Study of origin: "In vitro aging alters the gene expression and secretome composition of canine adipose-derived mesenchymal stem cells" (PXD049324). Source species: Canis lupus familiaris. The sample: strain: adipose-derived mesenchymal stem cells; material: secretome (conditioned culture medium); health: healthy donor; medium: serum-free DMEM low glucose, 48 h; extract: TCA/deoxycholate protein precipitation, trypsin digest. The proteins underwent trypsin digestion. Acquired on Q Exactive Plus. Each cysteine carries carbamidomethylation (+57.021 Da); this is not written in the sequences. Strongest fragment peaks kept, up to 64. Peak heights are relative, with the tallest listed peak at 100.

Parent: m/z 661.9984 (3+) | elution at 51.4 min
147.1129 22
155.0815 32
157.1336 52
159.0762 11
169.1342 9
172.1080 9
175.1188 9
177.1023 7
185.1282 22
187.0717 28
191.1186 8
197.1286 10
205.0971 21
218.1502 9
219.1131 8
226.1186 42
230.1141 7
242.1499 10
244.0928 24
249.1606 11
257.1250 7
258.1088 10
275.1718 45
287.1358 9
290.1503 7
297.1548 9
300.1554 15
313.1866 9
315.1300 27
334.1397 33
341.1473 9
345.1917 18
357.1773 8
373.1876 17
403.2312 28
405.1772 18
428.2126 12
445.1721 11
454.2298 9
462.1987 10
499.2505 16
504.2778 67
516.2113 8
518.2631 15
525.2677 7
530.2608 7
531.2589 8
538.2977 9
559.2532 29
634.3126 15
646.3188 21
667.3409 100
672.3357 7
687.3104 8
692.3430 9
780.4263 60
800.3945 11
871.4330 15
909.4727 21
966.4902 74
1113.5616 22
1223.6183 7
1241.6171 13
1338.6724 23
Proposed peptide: ALQDAFPGAFGELYTQGAK
Match confidence: high
Formula: C91H134N22O28
Theoretical neutral mass: 1982.9738 Da
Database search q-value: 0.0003
Observed mass: 1982.973 Da
Assignments: y1 (147.1129), internal PG (155.0815), a2 (157.1336), internal DA-CO (159.0762), internal FG-CO (177.1023), b2 (185.1282), internal DA (187.0717), internal AF-CO (191.1186), internal FG (205.0971), y2 (218.1502), internal AF (219.1131), internal PGA (226.1186), internal TQ (230.1141), internal LQ (242.1499), internal QD (244.0928), internal QGA (257.1250), y3 (275.1718), internal TQG (287.1358), internal GEL (300.1554), b3 (313.1866), internal QDA (315.1300), internal DAF (334.1397), internal LQD (357.1773), internal AFPG (373.1876), y4 (403.2312), internal AFGE (405.1772), b4 (428.2126), internal QDAF (462.1987), b5 (499.2505), y5 (504.2778), internal PGAFGE (559.2532), b6 (646.3188), y6 (667.3409), y7 (780.4263), b8 (800.3945), b9 (871.4330), y8 (909.4727), y9 (966.4902), y10 (1113.5616), y12-H2O (1223.6183), y12 (1241.6171), y13 (1338.6724)